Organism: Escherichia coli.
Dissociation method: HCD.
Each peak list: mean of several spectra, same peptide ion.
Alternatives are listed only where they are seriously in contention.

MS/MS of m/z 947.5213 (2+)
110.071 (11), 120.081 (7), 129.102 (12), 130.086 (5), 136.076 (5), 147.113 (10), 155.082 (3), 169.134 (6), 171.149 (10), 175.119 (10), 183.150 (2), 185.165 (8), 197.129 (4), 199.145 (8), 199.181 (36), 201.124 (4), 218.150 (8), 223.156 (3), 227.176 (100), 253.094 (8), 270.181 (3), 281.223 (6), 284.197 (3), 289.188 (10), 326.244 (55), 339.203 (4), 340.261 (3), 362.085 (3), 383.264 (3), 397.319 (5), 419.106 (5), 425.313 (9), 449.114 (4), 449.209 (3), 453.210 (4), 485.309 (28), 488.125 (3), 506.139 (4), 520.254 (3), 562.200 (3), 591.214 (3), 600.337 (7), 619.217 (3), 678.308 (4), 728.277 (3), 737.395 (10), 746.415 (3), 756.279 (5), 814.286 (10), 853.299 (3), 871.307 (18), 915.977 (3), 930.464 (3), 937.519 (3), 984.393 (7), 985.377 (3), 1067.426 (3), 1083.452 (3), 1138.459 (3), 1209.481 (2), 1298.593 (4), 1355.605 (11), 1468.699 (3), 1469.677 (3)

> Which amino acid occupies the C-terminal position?
Lysine, symbol K.

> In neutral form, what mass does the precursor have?
Taking the proton mass 1.00728 off the m/z and then multiplying by 2 gives 1893.028 Da.

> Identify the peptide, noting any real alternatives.
LLVVIGPC[Hex]SIHDPVAAK
Estimated confidence: secure

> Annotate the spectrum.
b2 (227.176) | b3 (326.244) | a2 (199.181) | y5 (485.309) | y1-H2O (129.102) | immonium H (110.071) | y7 (737.395) | y1 (147.113) | y3 (289.188) | internal VV-CO (171.149) | b4 (425.313) | internal HD (253.094) | y2 (218.150) | internal VV (199.145) | y6 (600.337) | internal PV-CO (169.134) | a4 (397.319) | y1-NH3 (130.086) | internal PV (197.129) | internal SIHD (453.210) | internal PVAA (339.203) | y2-NH3 (201.124) | internal GP (155.082) | internal HDPV (449.209) | internal VIG (270.181) | y9 (937.519)

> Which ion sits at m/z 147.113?
The annotation at m/z 147.113 is y1, which stands for the last residue (K), charge 1+.